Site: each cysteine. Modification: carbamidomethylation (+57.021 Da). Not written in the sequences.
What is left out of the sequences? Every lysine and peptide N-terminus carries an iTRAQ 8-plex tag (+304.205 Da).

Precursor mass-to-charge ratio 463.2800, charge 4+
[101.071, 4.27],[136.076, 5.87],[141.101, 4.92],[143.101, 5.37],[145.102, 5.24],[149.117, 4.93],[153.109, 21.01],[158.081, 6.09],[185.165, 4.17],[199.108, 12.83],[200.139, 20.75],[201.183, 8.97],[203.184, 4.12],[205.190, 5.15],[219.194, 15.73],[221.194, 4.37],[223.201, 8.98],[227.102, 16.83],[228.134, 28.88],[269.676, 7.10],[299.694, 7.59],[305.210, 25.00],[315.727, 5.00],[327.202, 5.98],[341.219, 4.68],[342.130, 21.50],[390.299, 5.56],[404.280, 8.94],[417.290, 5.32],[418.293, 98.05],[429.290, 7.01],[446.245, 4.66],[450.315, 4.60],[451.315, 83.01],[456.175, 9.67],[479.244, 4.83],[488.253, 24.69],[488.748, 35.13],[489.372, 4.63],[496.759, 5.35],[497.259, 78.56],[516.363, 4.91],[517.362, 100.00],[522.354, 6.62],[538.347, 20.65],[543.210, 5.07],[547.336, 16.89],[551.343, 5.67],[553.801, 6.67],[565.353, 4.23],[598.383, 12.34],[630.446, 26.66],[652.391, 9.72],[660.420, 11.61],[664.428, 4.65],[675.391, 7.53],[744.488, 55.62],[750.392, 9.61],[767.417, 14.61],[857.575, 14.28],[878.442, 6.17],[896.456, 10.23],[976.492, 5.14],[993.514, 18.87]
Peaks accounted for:
199.108	int PE-CO
200.139	int IN-CO
227.102	int PE
228.134	int IN
269.676	y2²⁺
305.210	whole tag
327.202	int VIN
341.219	int INL
342.130	int PED
390.299	a1
418.293	b1
451.315	y1
488.253	y6-H2O²⁺
488.748	y6-NH3²⁺
489.372	a2
497.259	y6²⁺
517.362	b2
538.347	y2
553.801	y7²⁺
630.446	b3
652.391	y3
744.488	b4
750.392	y4-NH3
767.417	y4
857.575	b5
878.442	y5-H2O
896.456	y5
976.492	y6-NH3
993.514	y6
Candidates, best first:
* LVINLPEDNSK, 0.99
Mods: only the fixed ones | Precursor error: +7.5 ppm | Backbone bonds with an ion: 10 of 10 | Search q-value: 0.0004 | Protein's organism: Phaeodactylum tricornutum | Measured neutral mass: 1849.091 Da | Stretches of unproven order: none

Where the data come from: Source species: Phaeodactylum tricornutum. Digestion of the proteins employed trypsin. Note that the instrument was LTQ Orbitrap Velos.